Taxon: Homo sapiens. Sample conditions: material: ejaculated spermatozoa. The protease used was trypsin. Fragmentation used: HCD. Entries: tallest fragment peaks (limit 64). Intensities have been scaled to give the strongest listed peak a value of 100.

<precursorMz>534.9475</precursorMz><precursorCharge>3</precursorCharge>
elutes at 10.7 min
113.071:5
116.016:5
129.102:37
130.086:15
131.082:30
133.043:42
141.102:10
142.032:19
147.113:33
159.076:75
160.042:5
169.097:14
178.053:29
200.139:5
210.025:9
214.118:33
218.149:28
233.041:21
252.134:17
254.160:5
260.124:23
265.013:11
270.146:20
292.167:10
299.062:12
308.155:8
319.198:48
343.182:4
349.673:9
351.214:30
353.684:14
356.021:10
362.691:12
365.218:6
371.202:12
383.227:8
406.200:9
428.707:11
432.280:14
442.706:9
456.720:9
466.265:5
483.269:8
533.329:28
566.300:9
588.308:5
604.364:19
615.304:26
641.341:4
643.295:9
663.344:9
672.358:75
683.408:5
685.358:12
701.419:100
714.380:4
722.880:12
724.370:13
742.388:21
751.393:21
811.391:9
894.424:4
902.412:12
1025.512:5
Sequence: TGTPRQTC[+57.0215]PATITAK
Confidence in the match: firm
Not ruled out: n/a
Modifications: carbamidomethylation on C8 | Chemical formula: C66H115N21O23S | Theoretical neutral mass: 1601.8195 Da | Mass error: +0.7 ppm | Backbone bonds with an ion: 12 of 14 | From protein: IQ domain-containing protein N (IQCN, Q9H0B3) | Protein positions: 412-426 | Residues whose order the peaks leave open: P4-Q6
Peak assignments:
* 129.102 = y1-H2O
* 130.086 = y1-NH3
* 131.082 = a2
* 133.043 = immonium C(cam)
* 141.102 = int(PA-CO)
* 147.113 = y1
* 159.076 = b2
* 169.097 = int(PA)
* 200.139 = y2-H2O
* 218.149 = y2
* 252.134 = int(PAT-H2O)
* 254.160 = int(PR)
* 260.124 = b3
* 270.146 = int(PAT)
* 319.198 = y3
* 351.214 = y7^2
* 362.691 = b7-H2O^2
* 383.227 = int(PATI)
* 432.280 = y4
* 442.706 = b8-H2O^2
* 483.269 = int(TPRQ)
* 533.329 = y5
* 604.364 = y6
* 641.341 = b6
* 643.295 = int(PRQTC[+57.0215])
* 663.344 = y12-H2O^2
* 672.358 = y12^2
* 683.408 = y7-H2O
* 701.419 = y7
* 722.880 = y13^2
* 724.370 = b7-H2O
* 742.388 = b7
* 751.393 = y14^2
* 902.412 = b8